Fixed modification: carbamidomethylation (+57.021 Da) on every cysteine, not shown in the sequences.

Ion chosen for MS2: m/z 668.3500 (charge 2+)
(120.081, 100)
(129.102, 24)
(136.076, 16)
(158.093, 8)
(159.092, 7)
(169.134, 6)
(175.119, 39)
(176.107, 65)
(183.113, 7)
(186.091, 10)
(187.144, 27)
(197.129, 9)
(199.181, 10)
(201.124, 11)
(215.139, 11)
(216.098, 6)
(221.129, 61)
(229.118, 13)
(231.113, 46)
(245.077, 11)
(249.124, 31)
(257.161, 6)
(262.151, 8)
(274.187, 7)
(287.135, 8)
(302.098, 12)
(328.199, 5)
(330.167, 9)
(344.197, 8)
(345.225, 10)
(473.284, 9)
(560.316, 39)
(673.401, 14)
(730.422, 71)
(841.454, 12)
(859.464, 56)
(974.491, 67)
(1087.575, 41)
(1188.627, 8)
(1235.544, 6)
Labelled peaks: imm F at 120.081, y1-NH3 at 158.093, y1 at 175.119, internal LS-H2O at 183.113, internal TL-CO at 187.144, internal TL-H2O at 197.129, internal LS at 201.124, internal TL at 215.139, internal SQ at 216.098, a2 at 221.129, internal LD at 229.118, b2-H2O at 231.113, internal DE at 245.077, b2 at 249.124, y2-NH3 at 257.161, y2 at 274.187, internal SQA at 287.135, internal DEG at 302.098, y3-NH3 at 328.199, internal TLD at 330.167, b3-H2O at 344.197, y3 at 345.225, y4 at 473.284, y5 at 560.316, y6 at 673.401, y7 at 730.422, y8-H2O at 841.454, y8 at 859.464, y9 at 974.491, y10 at 1087.575, y11 at 1188.627
Peptide call: FTLDEGLSQAVR (prob. 99%)
Modified residues: none
Molecular formula: C58H94N16O20
Error: +1.8 ppm
Matched intensity: 83%
Protein: Valine--tRNA ligase (valS, Q73MZ2)
Protein positions: 152-163
Measured neutral mass: 1334.685 Da
Residues whose order the peaks leave open: none

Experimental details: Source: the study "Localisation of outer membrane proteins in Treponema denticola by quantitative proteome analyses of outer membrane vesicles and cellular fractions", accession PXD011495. Sample: Treponema denticola ATCC 35405. Recorded for this sample: strain: ATCC 35405. The proteins had been digested by trypsin. MS instrument: Q Exactive | fragmentation: HCD.